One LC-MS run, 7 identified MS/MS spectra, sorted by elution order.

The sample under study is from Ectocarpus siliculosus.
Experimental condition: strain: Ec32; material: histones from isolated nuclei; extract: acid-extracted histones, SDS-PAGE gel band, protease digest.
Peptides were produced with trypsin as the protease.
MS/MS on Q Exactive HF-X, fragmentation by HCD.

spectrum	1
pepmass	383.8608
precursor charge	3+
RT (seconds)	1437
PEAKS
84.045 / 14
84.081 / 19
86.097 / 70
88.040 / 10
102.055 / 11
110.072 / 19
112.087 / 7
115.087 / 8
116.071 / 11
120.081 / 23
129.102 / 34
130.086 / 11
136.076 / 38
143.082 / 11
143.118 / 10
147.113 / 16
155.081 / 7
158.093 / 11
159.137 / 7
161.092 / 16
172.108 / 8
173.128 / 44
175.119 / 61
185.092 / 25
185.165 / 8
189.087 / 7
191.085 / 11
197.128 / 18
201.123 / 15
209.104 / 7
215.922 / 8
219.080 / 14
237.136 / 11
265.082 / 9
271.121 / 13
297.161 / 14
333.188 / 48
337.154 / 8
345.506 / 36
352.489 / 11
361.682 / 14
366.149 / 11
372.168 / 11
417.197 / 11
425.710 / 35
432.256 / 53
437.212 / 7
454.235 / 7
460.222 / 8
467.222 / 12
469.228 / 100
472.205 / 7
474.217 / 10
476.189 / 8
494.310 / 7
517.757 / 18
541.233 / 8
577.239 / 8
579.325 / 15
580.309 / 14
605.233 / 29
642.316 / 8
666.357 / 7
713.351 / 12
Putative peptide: GRDM[Oxidation]ELVSAR
Probability: 0.99
Interpreted peaks:
84.045,immonium E-H2O
86.097,immonium L/I
88.040,immonium D
102.055,immonium E
112.087,immonium R-NH3
158.093,y1-NH3
175.119,y1
333.188,y3
432.256,y4
476.189,b4
541.233,b5-CH4SO
577.239,a5
605.233,b5

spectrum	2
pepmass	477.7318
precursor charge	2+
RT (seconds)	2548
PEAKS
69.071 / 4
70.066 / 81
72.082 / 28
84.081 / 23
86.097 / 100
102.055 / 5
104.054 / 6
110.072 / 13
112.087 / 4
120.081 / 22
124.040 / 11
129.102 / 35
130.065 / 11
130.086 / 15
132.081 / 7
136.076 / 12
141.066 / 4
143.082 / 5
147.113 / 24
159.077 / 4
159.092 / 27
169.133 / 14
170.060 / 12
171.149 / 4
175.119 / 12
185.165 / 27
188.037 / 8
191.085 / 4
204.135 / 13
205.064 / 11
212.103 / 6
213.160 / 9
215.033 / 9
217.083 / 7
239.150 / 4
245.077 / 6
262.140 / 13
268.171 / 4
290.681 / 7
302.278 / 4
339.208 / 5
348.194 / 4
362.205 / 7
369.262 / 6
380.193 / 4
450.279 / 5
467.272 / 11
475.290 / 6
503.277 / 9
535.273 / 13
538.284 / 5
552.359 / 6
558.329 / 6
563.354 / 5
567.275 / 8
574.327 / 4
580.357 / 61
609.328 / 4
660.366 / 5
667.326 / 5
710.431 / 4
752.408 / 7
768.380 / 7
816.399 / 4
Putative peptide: WTEYIDK
Probability: 0.99
Interpreted peaks:
84.081,immonium K-NH3
86.097,immonium L/I
102.055,immonium E
129.102,y1-H2O
130.086,y1-NH3
136.076,immonium Y
147.113,y1
159.092,immonium W
262.140,y2
538.284,y4
667.326,y5
768.380,y6
Another precursor seems to contribute: IVRPNPVGM[Oxidation]LGHM[Oxidation]LGTGK/4 at m/z 478.01, with y2 204.135, b2 213.160, y4 362.205, b3 369.262, y5 475.290, b5 580.357, y8 816.399

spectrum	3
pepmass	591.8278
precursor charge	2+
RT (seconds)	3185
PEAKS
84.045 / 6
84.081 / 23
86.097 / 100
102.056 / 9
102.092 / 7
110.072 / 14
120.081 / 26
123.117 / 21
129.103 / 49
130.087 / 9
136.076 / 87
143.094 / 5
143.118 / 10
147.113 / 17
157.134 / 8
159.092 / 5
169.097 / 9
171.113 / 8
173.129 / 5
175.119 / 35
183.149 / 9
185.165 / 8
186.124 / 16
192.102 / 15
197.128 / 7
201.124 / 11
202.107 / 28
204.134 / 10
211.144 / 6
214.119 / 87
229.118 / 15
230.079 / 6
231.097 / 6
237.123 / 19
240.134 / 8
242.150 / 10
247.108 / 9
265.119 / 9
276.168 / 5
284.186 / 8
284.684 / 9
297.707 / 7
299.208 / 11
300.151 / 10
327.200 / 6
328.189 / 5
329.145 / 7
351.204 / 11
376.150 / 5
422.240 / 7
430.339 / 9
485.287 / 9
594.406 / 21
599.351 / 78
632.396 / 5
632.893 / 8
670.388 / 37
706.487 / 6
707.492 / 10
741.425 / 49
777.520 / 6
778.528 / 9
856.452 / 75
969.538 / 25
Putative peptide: GGVLDAAPVVER
Probability: 0.99
Interpreted peaks:
84.045,immonium E-H2O
86.097,immonium L/I
102.056,immonium E
169.097,int AP
175.119,y1
186.124,a3
197.128,int PV
201.124,int LD-CO
214.119,b3
229.118,int LD
240.134,int AAP
299.208,a4
327.200,b4
328.189,int VLD
599.351,y5
670.388,y6
741.425,y7
856.452,y8
969.538,y9

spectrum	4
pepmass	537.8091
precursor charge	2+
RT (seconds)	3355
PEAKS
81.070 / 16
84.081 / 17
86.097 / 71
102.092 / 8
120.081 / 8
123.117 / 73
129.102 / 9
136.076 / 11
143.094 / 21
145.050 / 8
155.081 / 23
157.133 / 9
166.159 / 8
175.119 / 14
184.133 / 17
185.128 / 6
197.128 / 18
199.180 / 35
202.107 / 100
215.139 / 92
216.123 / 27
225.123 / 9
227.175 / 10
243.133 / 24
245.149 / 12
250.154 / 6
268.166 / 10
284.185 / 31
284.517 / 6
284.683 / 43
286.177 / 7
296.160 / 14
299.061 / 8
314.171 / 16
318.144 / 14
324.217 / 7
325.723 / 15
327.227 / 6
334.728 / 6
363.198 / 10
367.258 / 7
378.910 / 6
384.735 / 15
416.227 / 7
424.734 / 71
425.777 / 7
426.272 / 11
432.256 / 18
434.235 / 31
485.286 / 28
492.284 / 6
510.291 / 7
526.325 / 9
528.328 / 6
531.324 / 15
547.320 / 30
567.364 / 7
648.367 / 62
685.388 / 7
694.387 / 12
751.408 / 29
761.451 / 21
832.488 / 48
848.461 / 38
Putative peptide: EIALTLATSR
Probability: 0.99
Interpreted peaks:
86.097,immonium L/I
175.119,y1
215.139,a2
225.123,b2-H2O
243.133,b2
286.177,a3
296.160,b3-H2O
314.171,b3
363.198,y3
416.227,y4-H2O
434.235,y4
510.291,b5-H2O
547.320,y5
648.367,y6
761.451,y7
832.488,y8
Another precursor seems to contribute: LLPGYVSGIR/2 at m/z 537.82, with b2 227.175, y4 432.256, y5 531.324, y6 694.387, y7 751.408, y8 848.461

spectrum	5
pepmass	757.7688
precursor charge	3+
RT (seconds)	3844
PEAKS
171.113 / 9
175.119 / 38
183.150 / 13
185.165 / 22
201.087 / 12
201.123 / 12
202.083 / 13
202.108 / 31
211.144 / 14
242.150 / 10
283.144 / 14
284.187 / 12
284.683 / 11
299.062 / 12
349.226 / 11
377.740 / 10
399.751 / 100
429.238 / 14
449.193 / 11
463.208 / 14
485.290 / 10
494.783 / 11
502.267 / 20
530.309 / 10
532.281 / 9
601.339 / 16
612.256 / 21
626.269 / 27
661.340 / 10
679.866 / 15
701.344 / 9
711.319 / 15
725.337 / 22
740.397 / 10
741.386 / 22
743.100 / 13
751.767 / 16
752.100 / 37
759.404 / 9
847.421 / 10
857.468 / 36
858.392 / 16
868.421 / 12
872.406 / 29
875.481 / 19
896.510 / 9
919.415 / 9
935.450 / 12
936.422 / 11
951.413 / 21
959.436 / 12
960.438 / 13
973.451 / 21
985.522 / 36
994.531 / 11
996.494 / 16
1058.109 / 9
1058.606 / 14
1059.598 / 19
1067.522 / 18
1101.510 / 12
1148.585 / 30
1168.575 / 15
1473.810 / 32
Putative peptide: RALAAGYTALAVTVDTPVLGRR
Probability: 0.90
Interpreted peaks:
175.119,y1
349.226,y6(2+)
399.751,y7(2+)
429.238,b9-H2O(2+)
494.783,b10(2+)
530.309,b11(2+)
751.767,precursor-H2O(3+)
752.100,precursor-NH3(3+)
857.468,b9-H2O
875.481,b9
1058.109,y21(2+)
1058.606,y21(2+) isotope
1059.598,b11
1473.810,b15

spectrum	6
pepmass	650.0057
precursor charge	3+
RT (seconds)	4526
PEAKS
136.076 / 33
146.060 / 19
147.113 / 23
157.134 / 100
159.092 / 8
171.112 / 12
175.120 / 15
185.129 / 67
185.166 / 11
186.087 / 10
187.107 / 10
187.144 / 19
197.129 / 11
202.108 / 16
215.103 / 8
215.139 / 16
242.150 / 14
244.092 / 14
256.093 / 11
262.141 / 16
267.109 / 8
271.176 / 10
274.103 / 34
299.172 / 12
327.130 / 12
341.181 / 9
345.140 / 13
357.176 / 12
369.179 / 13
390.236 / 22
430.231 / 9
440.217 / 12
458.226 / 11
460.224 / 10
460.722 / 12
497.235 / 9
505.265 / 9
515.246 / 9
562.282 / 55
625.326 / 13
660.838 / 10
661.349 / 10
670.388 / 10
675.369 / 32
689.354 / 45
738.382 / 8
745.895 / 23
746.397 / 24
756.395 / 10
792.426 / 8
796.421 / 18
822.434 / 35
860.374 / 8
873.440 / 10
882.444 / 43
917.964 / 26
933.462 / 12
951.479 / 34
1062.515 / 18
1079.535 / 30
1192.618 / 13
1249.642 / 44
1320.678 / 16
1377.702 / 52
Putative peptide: LAGDTLGAGLQEFLGDKDK
Probability: 0.99
Interpreted peaks:
147.113,y1
157.134,a2
171.112,int LG
185.129,b2
186.087,int GAG
187.107,y3-NH3(2+)
187.144,int TL-CO
197.129,int TL-H2O
215.139,int TL
242.150,b3
244.092,int AGD
256.093,int GDT-H2O
262.141,y2
274.103,int GDT
299.172,int GLQ
345.140,int AGDT
357.176,b4
390.236,y3
430.231,a5
440.217,b5-H2O
458.226,b5
505.265,y4
562.282,y5
625.326,y11(2+)
660.838,y12(2+)
675.369,y6
689.354,y13(2+)
738.382,b9-H2O
745.895,y14(2+)
746.397,y14(2+) isotope
756.395,b9
796.421,y15(2+)
822.434,y7
873.440,y17-H2O(2+)
882.444,y17(2+)
917.964,y18(2+)
933.462,y8-H2O
951.479,y8
1062.515,y9-NH3
1079.535,y9
1192.618,y10
1249.642,y11
1320.678,y12
1377.702,y13

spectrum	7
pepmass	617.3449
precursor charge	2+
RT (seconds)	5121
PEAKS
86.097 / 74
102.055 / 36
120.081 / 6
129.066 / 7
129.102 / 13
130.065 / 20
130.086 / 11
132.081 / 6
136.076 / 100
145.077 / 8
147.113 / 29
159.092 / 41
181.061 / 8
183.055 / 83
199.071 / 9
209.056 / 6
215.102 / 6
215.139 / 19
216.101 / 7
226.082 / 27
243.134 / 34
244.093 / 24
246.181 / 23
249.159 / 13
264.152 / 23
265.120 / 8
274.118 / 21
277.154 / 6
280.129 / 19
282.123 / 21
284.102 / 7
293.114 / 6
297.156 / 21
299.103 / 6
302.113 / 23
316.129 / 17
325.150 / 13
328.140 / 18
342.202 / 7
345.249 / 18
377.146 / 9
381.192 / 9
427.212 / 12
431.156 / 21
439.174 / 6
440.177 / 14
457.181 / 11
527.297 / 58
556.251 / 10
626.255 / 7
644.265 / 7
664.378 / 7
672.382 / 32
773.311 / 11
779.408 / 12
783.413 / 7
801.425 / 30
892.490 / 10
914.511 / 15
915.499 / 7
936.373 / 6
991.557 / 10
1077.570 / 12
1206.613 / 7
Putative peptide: LEVLDLFTQR
Probability: 0.90
Interpreted peaks:
86.097,immonium L/I
102.055,immonium E
120.081,immonium F
215.139,a2
243.134,b2
342.202,b3
664.378,y5
779.408,y6
892.490,y7
991.557,y8